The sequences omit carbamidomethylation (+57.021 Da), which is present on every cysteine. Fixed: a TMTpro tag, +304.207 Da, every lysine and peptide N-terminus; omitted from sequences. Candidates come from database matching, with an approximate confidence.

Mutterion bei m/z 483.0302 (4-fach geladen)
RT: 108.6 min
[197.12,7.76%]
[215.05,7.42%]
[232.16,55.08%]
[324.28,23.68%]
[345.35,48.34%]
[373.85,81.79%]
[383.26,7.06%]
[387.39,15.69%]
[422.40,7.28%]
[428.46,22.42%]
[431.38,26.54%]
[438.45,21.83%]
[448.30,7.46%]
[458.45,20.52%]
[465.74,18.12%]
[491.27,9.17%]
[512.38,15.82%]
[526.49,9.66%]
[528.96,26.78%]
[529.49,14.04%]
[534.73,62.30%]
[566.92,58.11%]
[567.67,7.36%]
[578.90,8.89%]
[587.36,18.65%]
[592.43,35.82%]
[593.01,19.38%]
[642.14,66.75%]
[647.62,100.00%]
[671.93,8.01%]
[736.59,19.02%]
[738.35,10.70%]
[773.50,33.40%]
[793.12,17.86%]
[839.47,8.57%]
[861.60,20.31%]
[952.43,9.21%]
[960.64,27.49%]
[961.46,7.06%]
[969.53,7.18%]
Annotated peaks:
m/z 232.16: y2
m/z 324.28: b4++
m/z 345.35: y3
m/z 373.85: b5++
m/z 387.39: y7++
m/z 431.38: b6++
m/z 458.45: y4
m/z 529.49: b8++
m/z 534.73: y10++
m/z 578.90: b9++
m/z 587.36: y5
m/z 592.43: y11++
m/z 642.14: y12++
m/z 647.62: b4
m/z 671.93: b11++
m/z 736.59: b12++
m/z 773.50: y7
m/z 793.12: b13++
m/z 861.60: b6
m/z 960.64: b7
m/z 961.46: b7 M+1
m/z 969.53: y9
Suggested sequence: TGAIVDVPVGEELLGR
Estimated probability: 0.99
Competing matches: none
Mods: only the fixed ones; Elemental formula: C79[13C]7H146N20[15N]2O27; Monoisotopic mass: 1928.0903 Da; Matched intensity: 72%; Bonds covered: 10 of 15; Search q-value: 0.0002; Precursor neutral mass: 1928.092 Da

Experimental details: Sample: Mus musculus. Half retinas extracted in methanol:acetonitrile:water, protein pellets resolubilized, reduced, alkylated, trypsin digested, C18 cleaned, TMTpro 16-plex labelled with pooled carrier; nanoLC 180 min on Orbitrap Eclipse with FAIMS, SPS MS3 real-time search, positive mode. Sample conditions: material: retina; mixed conditions: nine mouse strains at 4, 12 and 18 months, both sexes, plus pooled carrier channel. Proteolysis: trypsin. Peptides were fragmented with CID and the spectra were recorded on Orbitrap Eclipse. The fragment scans are low resolution (about ±0.5 m/z).